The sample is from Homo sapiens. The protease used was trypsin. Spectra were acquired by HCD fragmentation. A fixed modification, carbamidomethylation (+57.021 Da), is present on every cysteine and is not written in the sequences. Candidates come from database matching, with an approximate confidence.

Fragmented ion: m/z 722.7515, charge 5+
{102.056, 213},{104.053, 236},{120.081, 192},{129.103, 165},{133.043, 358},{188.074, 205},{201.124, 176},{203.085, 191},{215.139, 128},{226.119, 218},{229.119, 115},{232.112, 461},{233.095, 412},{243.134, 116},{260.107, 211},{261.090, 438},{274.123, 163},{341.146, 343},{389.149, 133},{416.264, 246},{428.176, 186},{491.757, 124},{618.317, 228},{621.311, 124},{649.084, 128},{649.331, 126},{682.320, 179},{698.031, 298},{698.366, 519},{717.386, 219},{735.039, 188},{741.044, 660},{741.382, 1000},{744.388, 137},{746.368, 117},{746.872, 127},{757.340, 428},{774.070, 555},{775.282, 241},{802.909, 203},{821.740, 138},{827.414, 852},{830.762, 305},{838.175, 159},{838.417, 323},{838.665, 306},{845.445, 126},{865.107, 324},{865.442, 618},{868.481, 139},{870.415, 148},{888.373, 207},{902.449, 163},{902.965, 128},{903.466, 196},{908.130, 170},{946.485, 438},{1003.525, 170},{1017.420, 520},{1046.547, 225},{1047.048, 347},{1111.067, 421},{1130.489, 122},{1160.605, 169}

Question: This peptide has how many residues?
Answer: Number of residues: 32.

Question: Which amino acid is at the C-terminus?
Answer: Arginine (R).

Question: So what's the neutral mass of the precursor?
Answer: 3608.721 Da; that is (m/z − 1.00728) times 5.

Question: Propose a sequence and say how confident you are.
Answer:
1. MEPQDSSLEICVESLSSLLKHEDHQVSDGALR, 99%

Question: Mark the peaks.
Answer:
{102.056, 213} immonium E,{104.053, 236} immonium M,{120.081, 192} ?,{129.103, 165} ?,{133.043, 358} immonium C(cam),{188.074, 205} ?,{201.124, 176} int(SL),{203.085, 191} ?,{215.139, 128} int(LE-CO),{226.119, 218} int(PQ),{229.119, 115} int(VE),{232.112, 461} int(CV-CO),{233.095, 412} a2+,{243.134, 116} int(LE),{260.107, 211} int(CV),{261.090, 438} b2+,{274.123, 163} int(IC),{341.146, 343} int(PQD),{389.149, 133} int(CVE),{416.264, 246} y4+,{428.176, 186} int(PQDS),{491.757, 124} y9++,{618.317, 228} y6+,{621.311, 124} ?,{649.084, 128} ?,{649.331, 126} ?,{682.320, 179} y12++,{698.031, 298} y19+++,{698.366, 519} y19+++ iso1,{717.386, 219} y7+,{735.039, 188} ?,{741.044, 660} y20+++,{741.382, 1000} y20+++ iso1,{744.388, 137} ?,{746.368, 117} y13++,{746.872, 127} y13++ iso1,{757.340, 428} ?,{774.070, 555} y21+++,{775.282, 241} b7+,{802.909, 203} y14++,{821.740, 138} ?,{827.414, 852} y22+++,{830.762, 305} ?,{838.175, 159} ?,{838.417, 323} b22+++,{838.665, 306} ?,{845.445, 126} y8+,{865.107, 324} y23+++,{865.442, 618} y23+++ iso1,{868.481, 139} ?,{870.415, 148} ?,{888.373, 207} b8+,{902.449, 163} ?,{902.965, 128} y16++,{903.466, 196} y16++ iso1,{908.130, 170} y24+++,{946.485, 438} y17++,{1003.525, 170} ?,{1017.420, 520} b9+,{1046.547, 225} y19++,{1047.048, 347} y19++ iso1,{1111.067, 421} y20++,{1130.489, 122} b10+,{1160.605, 169} y21++

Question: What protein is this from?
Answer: E3 ubiquitin-protein ligase HECTD1 (HECTD1, Q9ULT8), residues 177 to 208.

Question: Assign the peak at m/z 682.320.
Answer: For m/z 682.320, the assignment is y12++: the last 12 residues (HEDHQVSDGALR), charge 2+.

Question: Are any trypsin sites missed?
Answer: n = 1; after K20.